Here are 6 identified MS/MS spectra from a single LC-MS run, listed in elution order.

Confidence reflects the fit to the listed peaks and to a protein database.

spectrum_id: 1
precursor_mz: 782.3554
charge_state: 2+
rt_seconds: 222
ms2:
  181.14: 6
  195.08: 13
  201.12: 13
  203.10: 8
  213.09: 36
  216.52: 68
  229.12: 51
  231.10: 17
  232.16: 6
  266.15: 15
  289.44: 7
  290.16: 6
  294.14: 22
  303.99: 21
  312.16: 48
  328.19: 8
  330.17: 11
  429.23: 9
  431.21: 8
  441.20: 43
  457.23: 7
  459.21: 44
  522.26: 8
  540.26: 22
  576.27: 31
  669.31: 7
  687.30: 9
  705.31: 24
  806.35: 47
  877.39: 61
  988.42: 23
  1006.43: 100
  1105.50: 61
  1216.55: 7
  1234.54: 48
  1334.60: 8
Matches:
- ETVEVEATEGNEEK	confident, 99%
Annotated peaks:
m/z 201.12: int. TV
m/z 203.10: a2
m/z 213.09: b2-H2O
m/z 229.12: int. VE
m/z 231.10: b2
m/z 312.16: b3-H2O
m/z 328.19: int. VEV
m/z 330.17: b3
m/z 429.23: int. TVEV
m/z 431.21: a4
m/z 441.20: b4-H2O
m/z 459.21: b4
m/z 540.26: b5-H2O
m/z 576.27: y5
m/z 669.31: b6-H2O
m/z 687.30: y6-H2O
m/z 705.31: y6
m/z 806.35: y7
m/z 877.39: y8
m/z 988.42: y9-H2O
m/z 1006.43: y9
m/z 1105.50: y10
m/z 1216.55: y11-H2O
m/z 1234.54: y11

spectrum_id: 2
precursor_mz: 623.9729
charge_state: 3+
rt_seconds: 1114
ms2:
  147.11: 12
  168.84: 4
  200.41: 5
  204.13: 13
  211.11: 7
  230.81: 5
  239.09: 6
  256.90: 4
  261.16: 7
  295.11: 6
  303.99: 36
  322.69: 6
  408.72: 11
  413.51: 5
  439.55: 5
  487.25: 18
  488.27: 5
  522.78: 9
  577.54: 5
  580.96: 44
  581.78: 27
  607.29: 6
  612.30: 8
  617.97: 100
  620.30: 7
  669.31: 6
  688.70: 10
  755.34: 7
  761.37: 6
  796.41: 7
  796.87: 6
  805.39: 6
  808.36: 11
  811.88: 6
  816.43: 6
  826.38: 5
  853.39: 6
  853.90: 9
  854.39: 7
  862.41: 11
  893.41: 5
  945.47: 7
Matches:
- EPGREQEVEGDRQVGGK	fairly confident, 90%
Annotated peaks:
m/z 147.11: y1
m/z 204.13: y2
m/z 261.16: y3
m/z 322.69: y6^2
m/z 408.72: y8^2
m/z 522.78: y10^2
m/z 580.96: y16^3
m/z 617.97: prec-H2O^3
m/z 796.87: b14-NH3^2
m/z 805.39: b14^2
m/z 808.36: b7-H2O
m/z 816.43: y8
m/z 826.38: b7
m/z 853.39: b16-H2O^2
m/z 862.41: b16^2
m/z 945.47: y9

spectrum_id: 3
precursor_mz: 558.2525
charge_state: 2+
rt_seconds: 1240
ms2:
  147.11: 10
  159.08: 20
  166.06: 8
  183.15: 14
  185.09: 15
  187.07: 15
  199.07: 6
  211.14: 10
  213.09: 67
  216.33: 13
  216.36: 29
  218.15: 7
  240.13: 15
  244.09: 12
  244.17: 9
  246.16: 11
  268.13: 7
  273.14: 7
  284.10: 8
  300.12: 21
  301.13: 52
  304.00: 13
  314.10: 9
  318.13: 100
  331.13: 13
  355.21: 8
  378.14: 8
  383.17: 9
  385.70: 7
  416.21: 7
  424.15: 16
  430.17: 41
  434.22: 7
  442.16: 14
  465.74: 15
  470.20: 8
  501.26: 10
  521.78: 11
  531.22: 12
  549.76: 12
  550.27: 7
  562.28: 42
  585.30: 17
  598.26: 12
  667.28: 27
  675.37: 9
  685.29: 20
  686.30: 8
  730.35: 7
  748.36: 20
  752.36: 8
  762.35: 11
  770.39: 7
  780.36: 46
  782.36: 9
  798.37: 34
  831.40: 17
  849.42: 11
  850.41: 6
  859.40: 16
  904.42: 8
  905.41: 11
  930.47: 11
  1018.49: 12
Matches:
- SGTHSQSLPDS	confident, 99%
Annotated peaks:
m/z 300.12: y3-H2O
m/z 318.13: y3
m/z 383.17: b4
m/z 470.20: b5
m/z 598.26: b6
m/z 667.28: b7-H2O
m/z 685.29: b7
m/z 780.36: b8-H2O
m/z 798.37: b8

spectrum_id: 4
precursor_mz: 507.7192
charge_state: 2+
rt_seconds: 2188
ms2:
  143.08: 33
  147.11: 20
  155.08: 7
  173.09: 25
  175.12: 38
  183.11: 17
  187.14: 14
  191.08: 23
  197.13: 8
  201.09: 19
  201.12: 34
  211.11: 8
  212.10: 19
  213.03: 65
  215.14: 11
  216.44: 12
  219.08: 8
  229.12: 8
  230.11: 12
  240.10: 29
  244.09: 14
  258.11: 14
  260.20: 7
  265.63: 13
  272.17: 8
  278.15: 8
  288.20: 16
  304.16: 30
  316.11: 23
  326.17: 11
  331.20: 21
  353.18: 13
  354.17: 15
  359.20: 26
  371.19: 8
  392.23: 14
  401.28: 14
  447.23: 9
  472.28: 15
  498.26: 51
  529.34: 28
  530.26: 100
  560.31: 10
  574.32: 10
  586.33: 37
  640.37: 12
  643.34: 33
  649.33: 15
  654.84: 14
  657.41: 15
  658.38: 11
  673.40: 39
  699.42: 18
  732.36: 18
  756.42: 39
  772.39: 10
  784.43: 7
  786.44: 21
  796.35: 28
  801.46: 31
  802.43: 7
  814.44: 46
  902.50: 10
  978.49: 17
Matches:
- SMM[Oxidation]EEIMK	fairly confident, 90%
Annotated peaks:
m/z 147.11: y1
m/z 191.08: a2
m/z 219.08: b2
m/z 278.15: y2
m/z 649.33: y5
m/z 732.36: y6-CH4SO
m/z 796.35: y6
Looks chimeric with: QEILPEER/2 at m/z 507.26, with y1 175.12, b2 258.11, y2 304.16, b3 371.19, y4 530.26, y5 643.34, y6 756.42

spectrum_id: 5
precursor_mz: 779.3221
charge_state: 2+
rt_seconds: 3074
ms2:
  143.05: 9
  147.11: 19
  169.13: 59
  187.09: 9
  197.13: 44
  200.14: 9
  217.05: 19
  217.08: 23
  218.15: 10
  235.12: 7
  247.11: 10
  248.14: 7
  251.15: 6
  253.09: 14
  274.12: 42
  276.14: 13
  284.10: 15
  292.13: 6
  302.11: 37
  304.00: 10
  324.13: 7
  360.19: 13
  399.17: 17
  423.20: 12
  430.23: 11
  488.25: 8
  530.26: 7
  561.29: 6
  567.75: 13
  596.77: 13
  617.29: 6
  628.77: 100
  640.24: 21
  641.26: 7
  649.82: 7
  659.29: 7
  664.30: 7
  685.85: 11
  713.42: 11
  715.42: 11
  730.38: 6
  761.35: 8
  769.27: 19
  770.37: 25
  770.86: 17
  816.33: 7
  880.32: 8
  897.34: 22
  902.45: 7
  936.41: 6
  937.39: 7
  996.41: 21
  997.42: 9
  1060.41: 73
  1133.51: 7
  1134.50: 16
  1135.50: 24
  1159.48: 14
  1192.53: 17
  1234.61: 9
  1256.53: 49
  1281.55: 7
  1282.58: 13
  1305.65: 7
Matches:
- DWPVYQEGC[Carbamidomethyl]M[Oxidation]EK	confident, 99%
Annotated peaks:
m/z 147.11: y1
m/z 169.13: int. PV-CO
m/z 197.13: int. PV
m/z 274.12: a2
m/z 284.10: b2-H2O
m/z 292.13: int. YQ
m/z 302.11: b2
m/z 360.19: int. PVY
m/z 399.17: b3
m/z 488.25: int. PVYQ
m/z 596.77: y10-CH4SO^2
m/z 617.29: int. PVYQE
m/z 628.77: y10^2
m/z 640.24: y5
m/z 769.27: y6
m/z 880.32: y7-NH3
m/z 897.34: y7
m/z 996.41: y8-CH4SO
m/z 1060.41: y8
m/z 1159.48: y9
m/z 1192.53: y10-CH4SO
m/z 1256.53: y10

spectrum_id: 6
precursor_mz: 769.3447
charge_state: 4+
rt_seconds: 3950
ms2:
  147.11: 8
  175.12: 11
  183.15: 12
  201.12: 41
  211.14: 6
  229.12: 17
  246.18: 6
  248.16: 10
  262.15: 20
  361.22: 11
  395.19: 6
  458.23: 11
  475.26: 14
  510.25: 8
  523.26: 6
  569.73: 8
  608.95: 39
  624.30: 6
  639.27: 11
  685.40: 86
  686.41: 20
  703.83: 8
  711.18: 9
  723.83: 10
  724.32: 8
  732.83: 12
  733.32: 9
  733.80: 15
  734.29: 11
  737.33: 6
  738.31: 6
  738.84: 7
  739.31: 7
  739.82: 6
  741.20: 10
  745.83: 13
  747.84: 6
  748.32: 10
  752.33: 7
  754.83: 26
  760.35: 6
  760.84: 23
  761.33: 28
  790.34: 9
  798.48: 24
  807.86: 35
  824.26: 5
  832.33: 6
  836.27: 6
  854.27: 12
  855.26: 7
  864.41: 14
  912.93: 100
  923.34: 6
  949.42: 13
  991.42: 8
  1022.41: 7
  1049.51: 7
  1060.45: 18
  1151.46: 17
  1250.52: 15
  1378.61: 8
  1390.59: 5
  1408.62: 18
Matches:
- DISTSKDEDC[Carbamidomethyl]VPLGGEC[Carbamidomethyl]HEDDINELVK	fairly confident, 90%
Annotated peaks:
m/z 147.11: y1
m/z 201.12: a2
m/z 229.12: b2
m/z 246.18: y2
m/z 608.95: y16^3
m/z 807.86: y14^2
m/z 864.41: y15^2
m/z 912.93: y16^2
m/z 949.42: y25^3
m/z 991.42: b9
m/z 1151.46: b10
m/z 1250.52: b11

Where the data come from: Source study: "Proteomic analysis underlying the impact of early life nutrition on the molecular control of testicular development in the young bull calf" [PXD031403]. The sample under study is from Bos taurus. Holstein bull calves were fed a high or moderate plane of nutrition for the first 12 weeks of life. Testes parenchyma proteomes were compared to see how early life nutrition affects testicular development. Experimental condition: material: testes parenchyma. The proteins had been digested by trypsin. The peptide ions were fragmented by HCD; the mass spectrometer was Q Exactive.